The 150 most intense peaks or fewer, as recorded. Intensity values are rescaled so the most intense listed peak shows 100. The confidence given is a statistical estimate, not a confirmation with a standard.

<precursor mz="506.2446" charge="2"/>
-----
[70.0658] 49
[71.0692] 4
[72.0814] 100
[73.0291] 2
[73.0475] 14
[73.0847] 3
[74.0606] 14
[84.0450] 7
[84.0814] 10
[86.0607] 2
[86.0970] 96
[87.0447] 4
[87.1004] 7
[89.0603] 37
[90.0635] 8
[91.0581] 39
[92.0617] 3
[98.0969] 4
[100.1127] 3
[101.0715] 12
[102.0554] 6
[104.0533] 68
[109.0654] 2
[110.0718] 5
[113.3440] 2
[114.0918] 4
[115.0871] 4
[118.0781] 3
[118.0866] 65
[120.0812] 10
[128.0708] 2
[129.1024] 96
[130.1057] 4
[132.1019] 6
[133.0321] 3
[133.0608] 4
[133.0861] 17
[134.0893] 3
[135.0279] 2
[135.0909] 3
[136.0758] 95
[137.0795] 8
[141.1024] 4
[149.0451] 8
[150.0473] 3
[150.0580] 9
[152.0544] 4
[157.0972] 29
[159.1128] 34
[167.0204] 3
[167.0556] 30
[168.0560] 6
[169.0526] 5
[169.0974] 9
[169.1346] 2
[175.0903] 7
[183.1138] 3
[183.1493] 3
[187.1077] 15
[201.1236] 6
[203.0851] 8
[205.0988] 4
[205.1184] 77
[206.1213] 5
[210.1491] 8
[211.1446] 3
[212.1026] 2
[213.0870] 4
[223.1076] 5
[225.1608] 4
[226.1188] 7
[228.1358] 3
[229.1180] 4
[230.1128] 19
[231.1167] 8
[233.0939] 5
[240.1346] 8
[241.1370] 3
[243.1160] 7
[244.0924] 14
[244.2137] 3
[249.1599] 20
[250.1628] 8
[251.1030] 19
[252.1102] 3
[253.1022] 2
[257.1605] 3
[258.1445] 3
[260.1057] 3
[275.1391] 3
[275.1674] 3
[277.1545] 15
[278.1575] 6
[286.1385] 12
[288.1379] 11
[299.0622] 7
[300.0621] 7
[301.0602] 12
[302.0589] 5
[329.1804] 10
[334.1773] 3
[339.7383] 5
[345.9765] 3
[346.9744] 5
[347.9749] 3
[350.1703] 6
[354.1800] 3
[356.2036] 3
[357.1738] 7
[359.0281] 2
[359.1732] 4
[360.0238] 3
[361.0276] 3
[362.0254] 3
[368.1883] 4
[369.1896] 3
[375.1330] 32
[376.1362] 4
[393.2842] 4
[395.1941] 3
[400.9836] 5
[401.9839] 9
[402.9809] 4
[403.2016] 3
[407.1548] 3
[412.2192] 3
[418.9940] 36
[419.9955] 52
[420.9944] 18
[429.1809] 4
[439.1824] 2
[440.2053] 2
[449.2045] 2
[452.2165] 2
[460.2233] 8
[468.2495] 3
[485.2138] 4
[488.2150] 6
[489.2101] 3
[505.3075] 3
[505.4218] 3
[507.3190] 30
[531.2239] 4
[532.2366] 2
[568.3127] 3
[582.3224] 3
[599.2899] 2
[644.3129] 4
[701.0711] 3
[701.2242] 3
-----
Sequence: GVMAGDIYSV [firm, 99%]
Mods: none
Chemical formula: C44H70N10O15S
Precursor error: +0.4 ppm
Explained intensity: 52%
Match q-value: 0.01
Protein match: Perilipin-2 (PLIN2, Q99541)
Location: 347-356
Measured neutral mass: 1010.475 Da
Residues whose order the peaks leave open: G1-V2, G5-D6
Peak annotations:
m/z 72.0814: immonium V
m/z 73.0847: immonium V iso1
m/z 86.0970: immonium L/I
m/z 87.1004: immonium L/I iso1
m/z 104.0533: immonium M
m/z 118.0866: y1
m/z 129.1024: a2
m/z 130.1057: a2 iso1
m/z 136.0758: immonium Y
m/z 137.0795: immonium Y iso1
m/z 157.0972: b2
m/z 175.0903: int. MA-CO
m/z 187.1077: y2-H2O
m/z 201.1236: int. DI-CO
m/z 203.0851: int. MA
m/z 205.1184: y2
m/z 206.1213: y2 iso1
m/z 223.1076: int. YS-CO
m/z 229.1180: int. DI
m/z 231.1167: int. VM
m/z 233.0939: int. YS-H2O
m/z 244.0924: int. AGD
m/z 249.1599: int. IY-CO
m/z 250.1628: int. IY-CO iso1
m/z 251.1030: int. YS
m/z 260.1057: int. MAG
m/z 277.1545: int. IY
m/z 278.1575: int. IY iso1
m/z 286.1385: int. GDI
m/z 288.1379: b3
m/z 350.1703: y3-H2O
m/z 359.1732: b4
m/z 375.1330: int. MAGD
m/z 376.1362: int. MAGD iso1
m/z 449.2045: int. GDIY
m/z 531.2239: b6
m/z 644.3129: b7

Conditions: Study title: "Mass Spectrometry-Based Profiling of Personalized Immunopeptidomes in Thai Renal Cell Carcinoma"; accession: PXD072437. Sampled organism(s): Homo sapiens. Tissue pulverised and lysed; HLA class I complexes immunopurified with W6/32 antibody on Protein G; peptides eluted in 10% acetic acid; offline RP-HPLC into 11 pooled fractions; nano LC-MS/MS on Q Exactive, label-free. Recorded for this sample: material: kidney tumour tissue; clinical group: renal cell carcinoma; extract: HLA class I immunopeptides (W6/32 immunoprecipitation); fraction: 3. These are peptides measured without any protease digest. Tandem mass spectra were obtained on Q Exactive HF.